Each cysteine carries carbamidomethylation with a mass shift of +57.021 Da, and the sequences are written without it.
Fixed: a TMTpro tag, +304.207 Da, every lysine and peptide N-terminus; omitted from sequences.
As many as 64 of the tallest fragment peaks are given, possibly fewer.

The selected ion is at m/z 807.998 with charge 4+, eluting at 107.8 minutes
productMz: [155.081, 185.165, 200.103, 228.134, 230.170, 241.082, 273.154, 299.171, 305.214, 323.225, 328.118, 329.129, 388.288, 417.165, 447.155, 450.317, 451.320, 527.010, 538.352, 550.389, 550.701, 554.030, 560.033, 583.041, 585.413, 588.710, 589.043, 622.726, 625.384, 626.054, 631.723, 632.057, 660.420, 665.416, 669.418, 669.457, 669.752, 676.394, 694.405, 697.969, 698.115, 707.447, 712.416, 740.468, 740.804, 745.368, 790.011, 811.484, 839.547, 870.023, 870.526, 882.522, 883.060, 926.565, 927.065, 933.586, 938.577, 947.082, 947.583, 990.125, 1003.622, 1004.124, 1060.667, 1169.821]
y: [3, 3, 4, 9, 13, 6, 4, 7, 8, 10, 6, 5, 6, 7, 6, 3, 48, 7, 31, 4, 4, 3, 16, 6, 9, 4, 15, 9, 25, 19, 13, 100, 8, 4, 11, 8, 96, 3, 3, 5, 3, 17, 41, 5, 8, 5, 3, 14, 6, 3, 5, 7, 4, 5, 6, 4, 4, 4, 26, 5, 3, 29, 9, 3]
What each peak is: 451.320: y1+ +K; 538.352: y2+ +S; 625.384: y3+ +S; 712.416: y4+ +S; 811.484: y5+ +V; 882.522: y6+ +A; 1169.821: b2+ +KK; 585.413: b2++; 669.457: b4++ +PA; 697.969: b5++ +G; 790.011: b7++ +PS; 527.010: b7+++; 839.547: b8++ +V; 560.033: b8+++; 883.060: b9++ +S; 589.043: b9+++; 947.583: b10++ +E; 632.057: b10+++; 1004.124: b11++ +L; 669.752: b11+++; 1060.667: b12++ +I; 707.447: b12+++; 740.468: b13+++ +V; 694.405: y4-H2O+; 938.577: b10-H2O++; 155.081: int GP; 200.103: int QA; 228.134: int VQ; 299.171: int VQA; 305.214: whole tag; 740.804: b13+++ isotope
What it could be: {"KKPAGPSVSELIVQAVSSSK": "confident"}
Modifications: only the fixed ones
Elemental formula: C120[13C]28H254N28[15N]8O41
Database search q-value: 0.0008
Organism: Mus musculus
Stretches of unproven order: K1-K2, P3-A4, P6-S7

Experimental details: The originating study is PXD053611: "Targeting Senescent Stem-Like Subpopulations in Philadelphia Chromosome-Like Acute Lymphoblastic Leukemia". Origin (species): Mus musculus. Experimental condition: run type: fraction series; material: leukemia cells from xenograft; health: CRLF2-rearranged Ph-like B-cell acute lymphoblastic leukemia; treatment: ruxolitinib in vivo; extract: TiO2 phosphopeptide enrichment; mixed channels: ruxolitinib 0, 3, 7, 28, 56 days in two xenograft models; fraction: 14. Peptides were generated by digestion with trypsin. The measurements used Q Exactive HF as the mass spectrometer and HCD for fragmentation.